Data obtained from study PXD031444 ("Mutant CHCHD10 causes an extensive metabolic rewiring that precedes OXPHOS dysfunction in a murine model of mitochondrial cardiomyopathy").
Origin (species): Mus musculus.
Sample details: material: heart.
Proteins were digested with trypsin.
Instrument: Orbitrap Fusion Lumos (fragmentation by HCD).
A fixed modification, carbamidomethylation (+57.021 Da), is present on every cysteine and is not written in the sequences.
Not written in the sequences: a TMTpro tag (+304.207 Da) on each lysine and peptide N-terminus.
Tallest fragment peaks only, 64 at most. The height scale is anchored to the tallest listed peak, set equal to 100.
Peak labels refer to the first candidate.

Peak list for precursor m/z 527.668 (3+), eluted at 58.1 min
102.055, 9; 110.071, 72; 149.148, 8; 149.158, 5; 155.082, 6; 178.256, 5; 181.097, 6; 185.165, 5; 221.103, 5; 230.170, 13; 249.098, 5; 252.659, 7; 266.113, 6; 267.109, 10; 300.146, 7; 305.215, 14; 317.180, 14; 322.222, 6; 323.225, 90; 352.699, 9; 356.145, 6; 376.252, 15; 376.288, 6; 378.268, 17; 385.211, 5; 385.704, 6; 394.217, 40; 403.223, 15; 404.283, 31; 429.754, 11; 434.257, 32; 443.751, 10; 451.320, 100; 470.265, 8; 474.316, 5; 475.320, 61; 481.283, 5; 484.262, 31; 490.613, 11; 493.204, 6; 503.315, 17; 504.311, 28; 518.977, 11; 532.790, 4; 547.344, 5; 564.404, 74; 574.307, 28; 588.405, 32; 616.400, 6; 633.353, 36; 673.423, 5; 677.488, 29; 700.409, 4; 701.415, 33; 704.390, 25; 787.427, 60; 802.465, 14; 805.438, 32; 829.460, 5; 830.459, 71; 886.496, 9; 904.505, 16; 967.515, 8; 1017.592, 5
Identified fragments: 102.055 -> imm. E; 305.215 -> tag ion; 376.252 -> b1; 451.320 -> y1; 504.311 -> b2; 564.404 -> y2; 633.353 -> b3; 677.488 -> y3; 704.390 -> b4; 787.427 -> b5-H2O; 805.438 -> b5; 886.496 -> b6-H2O; 904.505 -> b6; 1017.592 -> b7
Proposed peptides:
1. AQEATVLLK - 99%
Mods: only the fixed ones; Molecular formula: C59[13C]14H127N13[15N]4O20; Monoisotopic mass: 1579.9794 Da; Matched intensity: 35%; Bond coverage: 8 of 8; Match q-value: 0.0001; Organism: Mus musculus; Measured neutral mass: 1579.982 Da